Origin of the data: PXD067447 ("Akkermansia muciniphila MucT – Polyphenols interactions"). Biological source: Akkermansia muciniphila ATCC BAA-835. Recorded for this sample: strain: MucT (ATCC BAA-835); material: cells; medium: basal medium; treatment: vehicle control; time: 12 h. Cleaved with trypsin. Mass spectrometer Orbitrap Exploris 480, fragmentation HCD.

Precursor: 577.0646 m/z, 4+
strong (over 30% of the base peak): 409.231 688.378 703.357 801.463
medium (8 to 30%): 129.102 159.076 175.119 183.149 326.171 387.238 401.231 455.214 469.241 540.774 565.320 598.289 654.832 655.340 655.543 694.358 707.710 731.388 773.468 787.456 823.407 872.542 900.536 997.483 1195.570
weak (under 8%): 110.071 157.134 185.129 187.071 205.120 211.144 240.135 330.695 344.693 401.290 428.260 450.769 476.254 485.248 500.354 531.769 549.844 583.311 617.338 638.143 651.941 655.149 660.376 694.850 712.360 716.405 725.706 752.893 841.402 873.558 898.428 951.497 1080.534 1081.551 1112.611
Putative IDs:
  IASRPYIVPLDEKEEGVPHR (prob. 99%)
Modified residues: none
Monoisotopic mass: 2304.2226 Da
Precursor mass error: +2.9 ppm
Share of listed intensity explained: 82%
Bond coverage: 15 of 19
Protein match: NUDIX hydrolase (Amuc_0278, B2UMR4)
Protein's organism: Akkermansia muciniphila
Precursor neutral mass: 2304.229 Da
Fragment assignments: {"imm. H": 110.07, "a2+": 157.13, "int. AS": 159.08, "y1+": 175.12, "int. PL-CO": 183.15, "b2+": 185.13, "int. EG": 187.07, "y3++": 205.12, "int. PL": 211.14, "int. PLD": 326.17, "b6++": 344.69, "b7++": 401.23, "y3+": 409.23, "b4+": 428.26, "b8++": 450.77, "int. PLDE": 455.21, "y12+++": 469.24, "y8++": 476.25, "y9-H2O++": 531.77, "y9++": 540.77, "y5+": 565.32, "int. PLDEK": 583.31, "y10++": 598.29, "y11++": 654.83, "y11++ isotope": 655.34, "b6+": 688.38, "y6+": 694.36, "y12-NH3++": 694.85, "y12++": 703.36, "y18+++": 707.71, "y19+++": 731.39, "y13++": 752.89, "a7+": 773.47, "b7+": 801.46, "y7+": 823.41, "a8+": 872.54, "b8+": 900.54, "y8+": 951.50, "y10+": 1195.57}